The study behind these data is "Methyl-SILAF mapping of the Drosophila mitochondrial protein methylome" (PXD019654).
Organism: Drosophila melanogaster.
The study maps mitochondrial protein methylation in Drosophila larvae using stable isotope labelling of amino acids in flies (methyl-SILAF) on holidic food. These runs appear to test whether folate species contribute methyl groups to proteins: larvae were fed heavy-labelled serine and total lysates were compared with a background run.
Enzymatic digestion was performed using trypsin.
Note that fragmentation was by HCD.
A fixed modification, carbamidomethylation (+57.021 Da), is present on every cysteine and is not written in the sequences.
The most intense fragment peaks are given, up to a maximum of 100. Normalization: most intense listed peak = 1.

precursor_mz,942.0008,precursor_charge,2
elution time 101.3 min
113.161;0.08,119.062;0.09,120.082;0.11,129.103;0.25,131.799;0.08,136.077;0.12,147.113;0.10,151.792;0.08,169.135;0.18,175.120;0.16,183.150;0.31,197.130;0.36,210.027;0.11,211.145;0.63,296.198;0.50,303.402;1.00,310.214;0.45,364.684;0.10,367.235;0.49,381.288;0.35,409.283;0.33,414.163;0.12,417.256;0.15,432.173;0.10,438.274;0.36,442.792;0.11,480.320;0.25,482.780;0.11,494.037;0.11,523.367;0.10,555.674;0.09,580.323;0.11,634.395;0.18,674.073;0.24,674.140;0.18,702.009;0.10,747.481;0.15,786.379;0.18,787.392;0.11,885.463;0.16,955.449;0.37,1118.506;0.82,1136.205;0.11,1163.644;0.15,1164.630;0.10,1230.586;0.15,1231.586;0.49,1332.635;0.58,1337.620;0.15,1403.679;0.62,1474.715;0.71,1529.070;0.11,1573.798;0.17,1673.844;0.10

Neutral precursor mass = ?
1881.987 Da, calculated as (m/z − 1.00728) × 2.

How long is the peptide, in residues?
The peptide is 17 residues long.

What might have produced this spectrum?
LPVVAATIYCNTYRGGK (0.99)

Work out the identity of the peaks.
147.11  y1+
417.26  y4+
580.32  y5+
955.45  y8+
1118.51  y9+
1231.59  y10+
1332.64  y11+
1403.68  y12+
1474.72  y13+
1573.80  y14+
787.39  y14++
885.46  y16++
211.15  b2+
310.21  b3+
409.28  b4+
480.32  b5+
129.10  y1-H2O+
634.40  b7-H2O+
747.48  b8-H2O+
183.15  a2+
381.29  a4+
169.14  PV-CO internal
197.13  PV internal
296.20  PVV internal
367.24  PVVA internal
438.27  PVVAA internal
136.08  imm Y